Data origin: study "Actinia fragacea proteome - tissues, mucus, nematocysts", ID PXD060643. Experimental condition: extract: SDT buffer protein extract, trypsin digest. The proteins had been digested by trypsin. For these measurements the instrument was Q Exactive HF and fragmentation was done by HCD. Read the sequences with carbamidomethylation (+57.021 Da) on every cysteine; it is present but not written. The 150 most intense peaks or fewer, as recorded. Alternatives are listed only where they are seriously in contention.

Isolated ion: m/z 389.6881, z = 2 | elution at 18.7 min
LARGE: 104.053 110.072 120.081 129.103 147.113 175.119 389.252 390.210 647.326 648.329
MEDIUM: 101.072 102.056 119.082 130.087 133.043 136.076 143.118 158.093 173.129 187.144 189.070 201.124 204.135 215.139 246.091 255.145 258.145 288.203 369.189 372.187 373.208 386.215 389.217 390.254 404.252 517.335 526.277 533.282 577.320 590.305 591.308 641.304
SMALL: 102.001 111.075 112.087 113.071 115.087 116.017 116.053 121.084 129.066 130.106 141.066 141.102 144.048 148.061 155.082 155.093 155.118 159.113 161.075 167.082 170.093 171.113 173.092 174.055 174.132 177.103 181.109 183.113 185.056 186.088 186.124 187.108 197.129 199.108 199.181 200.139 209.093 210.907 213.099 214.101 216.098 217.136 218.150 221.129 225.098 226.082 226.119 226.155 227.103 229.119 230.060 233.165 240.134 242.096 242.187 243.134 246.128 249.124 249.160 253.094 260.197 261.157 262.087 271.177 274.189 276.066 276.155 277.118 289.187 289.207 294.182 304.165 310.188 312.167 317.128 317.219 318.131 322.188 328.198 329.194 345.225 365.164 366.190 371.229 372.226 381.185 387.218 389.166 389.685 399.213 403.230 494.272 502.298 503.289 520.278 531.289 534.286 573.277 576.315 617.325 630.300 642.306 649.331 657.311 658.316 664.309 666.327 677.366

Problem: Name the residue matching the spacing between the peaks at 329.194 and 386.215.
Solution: The interval measures 57.021 and matches glycine (G), residue mass 57.021.

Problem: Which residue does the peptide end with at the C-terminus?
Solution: Arginine [R].

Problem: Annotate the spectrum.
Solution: y1 +R at 175.119, y3 +GP at 329.194, y4 +G at 386.215, y5 +F at 533.282, y6 +G at 590.305, y7 +G at 647.326, b2 +MG at 189.070, b3 +G at 246.091, y1-NH3 at 158.093, y2-NH3 at 255.145, y3-NH3 at 312.167, y4-NH3 at 369.189, y6-NH3 at 573.277, y7-NH3 at 630.300, a2 at 161.075, precursor++ at 389.685, immonium M at 104.053, immonium R-NH3 at 112.087, immonium F at 120.081, immonium F M+1 at 121.084, y4 M+1 at 387.218, y5 M+1 at 534.286, y6 M+1 at 591.308, y7 M+1 at 648.329, y7 M+2 at 649.331

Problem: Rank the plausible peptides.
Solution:
- MGGFGGPR - 0.99